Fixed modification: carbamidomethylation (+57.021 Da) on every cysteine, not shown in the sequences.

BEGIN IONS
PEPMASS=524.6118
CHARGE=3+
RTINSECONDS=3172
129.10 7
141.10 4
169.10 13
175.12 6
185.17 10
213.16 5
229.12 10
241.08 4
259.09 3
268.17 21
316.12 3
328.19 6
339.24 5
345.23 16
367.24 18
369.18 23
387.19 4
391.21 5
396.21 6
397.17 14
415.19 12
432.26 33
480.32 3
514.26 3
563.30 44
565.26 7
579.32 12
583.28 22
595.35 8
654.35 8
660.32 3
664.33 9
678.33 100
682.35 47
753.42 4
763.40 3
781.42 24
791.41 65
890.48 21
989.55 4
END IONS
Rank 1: EEGVPAVVIDMSGLR
Assignment confidence: 99%
Mods: none; Molecular formula: C67H114N18O23S; Theoretical neutral mass: 1570.8025 Da; Error: +7.0 ppm; Backbone bonds with an ion: 11 of 14; Residues whose order the peaks leave open: P5-A6, G13-L14
Assignments:
- PA-CO internal, 141.10
- PA internal, 169.10
- y1, 175.12
- VI-CO internal, 185.17
- VI internal, 213.16
- ID internal, 229.12
- b2-H2O, 241.08
- b2, 259.09
- VPA internal, 268.17
- b3, 316.12
- VID internal, 328.19
- y3, 345.23
- VPAV internal, 367.24
- a4, 387.19
- y7(2+), 396.21
- b4-H2O, 397.17
- b4, 415.19
- y4, 432.26
- PAVVI internal, 480.32
- y5, 563.30
- b6-H2O, 565.26
- y11(2+), 579.32
- b6, 583.28
- PAVVID internal, 595.35
- a7, 654.35
- y6-H2O, 660.32
- b7-H2O, 664.33
- y6, 678.33
- b7, 682.35
- a8, 753.42
- b8-H2O, 763.40
- b8, 781.42
- y7, 791.41
- y8, 890.48
- y9, 989.55

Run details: The sample originates from Homo sapiens. The spectra were recorded with HCD fragmentation.